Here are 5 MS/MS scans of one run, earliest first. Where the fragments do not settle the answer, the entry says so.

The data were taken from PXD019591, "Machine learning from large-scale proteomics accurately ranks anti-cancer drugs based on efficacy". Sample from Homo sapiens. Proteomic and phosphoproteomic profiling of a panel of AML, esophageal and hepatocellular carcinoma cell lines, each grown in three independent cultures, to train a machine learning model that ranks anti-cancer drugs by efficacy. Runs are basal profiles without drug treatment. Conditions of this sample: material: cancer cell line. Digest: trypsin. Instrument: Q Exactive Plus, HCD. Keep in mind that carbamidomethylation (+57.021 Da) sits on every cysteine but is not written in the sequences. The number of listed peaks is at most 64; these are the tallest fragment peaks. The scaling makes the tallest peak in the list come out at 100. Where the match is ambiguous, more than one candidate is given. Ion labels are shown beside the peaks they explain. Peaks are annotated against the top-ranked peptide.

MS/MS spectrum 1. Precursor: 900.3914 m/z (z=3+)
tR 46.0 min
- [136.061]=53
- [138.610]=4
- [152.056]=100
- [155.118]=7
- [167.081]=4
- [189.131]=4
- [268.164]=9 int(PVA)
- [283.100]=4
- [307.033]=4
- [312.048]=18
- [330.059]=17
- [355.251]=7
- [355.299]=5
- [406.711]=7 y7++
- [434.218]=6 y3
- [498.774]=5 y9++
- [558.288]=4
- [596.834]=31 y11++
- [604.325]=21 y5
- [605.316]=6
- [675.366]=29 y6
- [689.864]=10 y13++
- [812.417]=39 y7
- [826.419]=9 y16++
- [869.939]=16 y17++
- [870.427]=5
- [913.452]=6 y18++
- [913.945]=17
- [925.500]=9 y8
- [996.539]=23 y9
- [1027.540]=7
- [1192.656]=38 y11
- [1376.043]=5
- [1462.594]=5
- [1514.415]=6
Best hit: LS[Phospho]SSGSNCSSGSEGEPVALHAGICVR via the M+1 peak
Confidence: 0.25
Not ruled out: LSSS[Phospho]GSNCSSGSEGEPVALHAGICVR via the M+1 peak (prob. 0.20); LSS[Phospho]SGSNCSSGSEGEPVALHAGICVR via the M+1 peak (prob. 0.20); LSSSGS[Phospho]NCSSGSEGEPVALHAGICVR via the M+1 peak (prob. 0.20); none of these (prob. 0.15)
Source protein: Ubiquitin carboxyl-terminal hydrolase 24 (USP24, Q9UPU5)
Organism: Homo sapiens
Measured neutral mass: 2698.152 Da (M+1 peak)

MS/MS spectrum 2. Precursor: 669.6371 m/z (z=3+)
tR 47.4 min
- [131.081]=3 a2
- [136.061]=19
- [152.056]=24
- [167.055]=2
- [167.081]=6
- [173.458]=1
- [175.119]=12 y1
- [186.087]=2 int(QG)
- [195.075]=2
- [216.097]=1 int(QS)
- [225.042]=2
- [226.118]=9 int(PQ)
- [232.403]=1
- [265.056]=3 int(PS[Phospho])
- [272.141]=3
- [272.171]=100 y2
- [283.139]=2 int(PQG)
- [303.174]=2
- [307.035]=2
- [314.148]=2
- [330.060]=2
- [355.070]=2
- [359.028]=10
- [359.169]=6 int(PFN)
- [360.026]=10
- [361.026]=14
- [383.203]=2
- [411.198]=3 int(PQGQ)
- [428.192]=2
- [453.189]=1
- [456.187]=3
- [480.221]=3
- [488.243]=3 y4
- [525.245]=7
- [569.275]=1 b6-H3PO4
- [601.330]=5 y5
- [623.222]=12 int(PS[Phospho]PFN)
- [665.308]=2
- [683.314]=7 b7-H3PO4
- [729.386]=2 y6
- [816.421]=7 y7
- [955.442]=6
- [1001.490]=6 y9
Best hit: SAPS[Phospho]PFNPQGQSQITDPR
Confidence: 0.75
Not ruled out: S[Phospho]APSPFNPQGQSQITDPR (prob. 0.25)
Source protein: Runt-related transcription factor 2 (RUNX2, Q13950)
Organism: Homo sapiens
Measured neutral mass: 2005.889 Da

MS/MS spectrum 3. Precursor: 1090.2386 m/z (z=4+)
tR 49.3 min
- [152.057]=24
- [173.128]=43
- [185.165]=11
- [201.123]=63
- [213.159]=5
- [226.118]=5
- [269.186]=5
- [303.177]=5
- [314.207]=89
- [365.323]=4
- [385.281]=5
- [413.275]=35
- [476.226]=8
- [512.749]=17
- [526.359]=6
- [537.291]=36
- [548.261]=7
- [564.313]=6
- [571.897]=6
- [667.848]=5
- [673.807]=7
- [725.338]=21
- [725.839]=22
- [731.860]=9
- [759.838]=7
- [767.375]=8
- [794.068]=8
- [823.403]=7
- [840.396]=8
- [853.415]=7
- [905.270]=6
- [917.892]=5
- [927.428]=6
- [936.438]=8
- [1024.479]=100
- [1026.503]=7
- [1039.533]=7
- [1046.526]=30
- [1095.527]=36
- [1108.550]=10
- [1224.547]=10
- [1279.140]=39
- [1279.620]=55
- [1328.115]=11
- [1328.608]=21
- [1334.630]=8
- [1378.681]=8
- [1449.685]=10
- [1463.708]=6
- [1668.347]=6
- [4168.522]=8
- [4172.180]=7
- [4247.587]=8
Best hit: not identified
Measured neutral mass: 4356.925 Da

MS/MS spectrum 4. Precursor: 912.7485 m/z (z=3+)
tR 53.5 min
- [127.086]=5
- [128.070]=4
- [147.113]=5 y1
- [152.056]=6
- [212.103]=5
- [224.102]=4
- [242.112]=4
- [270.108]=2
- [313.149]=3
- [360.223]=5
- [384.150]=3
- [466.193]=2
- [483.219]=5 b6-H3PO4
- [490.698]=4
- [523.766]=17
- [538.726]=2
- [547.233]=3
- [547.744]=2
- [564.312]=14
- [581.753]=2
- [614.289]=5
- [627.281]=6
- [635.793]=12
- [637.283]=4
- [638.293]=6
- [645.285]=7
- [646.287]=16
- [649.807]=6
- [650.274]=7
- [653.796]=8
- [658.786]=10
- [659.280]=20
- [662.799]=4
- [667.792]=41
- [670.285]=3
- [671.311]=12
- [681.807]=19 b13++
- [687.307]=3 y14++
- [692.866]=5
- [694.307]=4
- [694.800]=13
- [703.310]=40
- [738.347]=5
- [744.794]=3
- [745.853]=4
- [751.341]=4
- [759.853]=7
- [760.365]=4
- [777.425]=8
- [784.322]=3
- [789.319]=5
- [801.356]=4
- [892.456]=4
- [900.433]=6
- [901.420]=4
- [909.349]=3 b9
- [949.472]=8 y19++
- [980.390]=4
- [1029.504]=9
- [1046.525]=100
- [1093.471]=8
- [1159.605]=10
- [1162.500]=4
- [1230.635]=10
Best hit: GGGES[Phospho]LQEASPRLADHGSSSGGGWEVK via the M+1 peak
Confidence: 0.30
Not ruled out: none of these (prob. 0.70)
Measured neutral mass: 2735.224 Da (M+1 peak)

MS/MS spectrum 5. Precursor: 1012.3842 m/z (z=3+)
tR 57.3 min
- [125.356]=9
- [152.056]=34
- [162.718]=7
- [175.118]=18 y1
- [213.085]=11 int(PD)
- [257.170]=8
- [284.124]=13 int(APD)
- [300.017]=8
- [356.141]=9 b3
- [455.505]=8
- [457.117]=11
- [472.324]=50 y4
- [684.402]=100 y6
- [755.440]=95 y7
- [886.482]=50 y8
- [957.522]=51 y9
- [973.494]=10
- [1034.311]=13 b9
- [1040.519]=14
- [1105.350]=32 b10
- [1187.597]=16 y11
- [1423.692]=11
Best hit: HSMM[Oxidation]GDDEDACS[Phospho]DTEATEAMAPDILAR
Confidence: 0.40
Not ruled out: HSMM[Oxidation]GDDEDACSDT[Phospho]EATEAMAPDILAR (prob. 0.30); HSM[Oxidation]MGDDEDACS[Phospho]DTEATEAMAPDILAR (prob. 0.20)
Source protein: Protein phosphatase inhibitor 2 (PPP1R2, P41236)
Organism: Homo sapiens
Measured neutral mass: 3034.131 Da